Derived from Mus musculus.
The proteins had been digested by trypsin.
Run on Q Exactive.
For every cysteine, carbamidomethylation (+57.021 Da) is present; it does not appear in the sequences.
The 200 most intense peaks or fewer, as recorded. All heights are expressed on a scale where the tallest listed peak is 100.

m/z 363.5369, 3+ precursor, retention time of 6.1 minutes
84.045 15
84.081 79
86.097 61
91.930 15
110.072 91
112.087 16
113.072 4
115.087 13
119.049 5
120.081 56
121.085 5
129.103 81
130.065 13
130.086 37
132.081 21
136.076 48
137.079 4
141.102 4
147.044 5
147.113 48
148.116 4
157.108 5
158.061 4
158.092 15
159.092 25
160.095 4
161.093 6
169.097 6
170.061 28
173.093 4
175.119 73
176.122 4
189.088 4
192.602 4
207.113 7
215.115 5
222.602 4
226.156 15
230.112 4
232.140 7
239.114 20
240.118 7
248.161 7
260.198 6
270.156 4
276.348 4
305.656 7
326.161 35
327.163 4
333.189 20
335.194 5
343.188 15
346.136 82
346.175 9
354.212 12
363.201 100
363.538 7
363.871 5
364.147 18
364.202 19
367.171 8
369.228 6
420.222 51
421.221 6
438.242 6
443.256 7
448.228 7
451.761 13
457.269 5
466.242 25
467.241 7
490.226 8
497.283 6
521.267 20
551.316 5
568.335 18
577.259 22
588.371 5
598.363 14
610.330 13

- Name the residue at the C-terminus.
  The residue is arginine (R).

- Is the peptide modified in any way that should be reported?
  No modifications to list.

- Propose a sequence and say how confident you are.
  WRPKTSTGR
Certainty: 99%

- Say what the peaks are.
  84.08 (imm K-NH3), 175.12 (y1), 420.22 (y4), 326.16 (b2-NH3), 159.09 (imm W), 333.19 (y3), 521.27 (y5), 568.34 (b4), 112.09 (imm R-NH3), 343.19 (b2), 158.09 (y1-NH3), 451.76 (y8²⁺), 232.14 (y2), 363.54 (precursor³⁺), 421.22 (y4 M+1), 335.19 (b5²⁺), 215.12 (y2-NH3), 363.87 (precursor³⁺ M+1), 157.11 (y1-H2O), 327.16 (b2-NH3 M+1), 176.12 (y1 M+1), 160.10 (imm W M+1)

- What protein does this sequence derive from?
  Fibronectin (Fn1, P11276), residues 645 to 653.

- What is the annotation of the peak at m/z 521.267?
  At m/z 521.267 the ion is y5, which denotes the last 5 residues (TSTGR), charge 1+.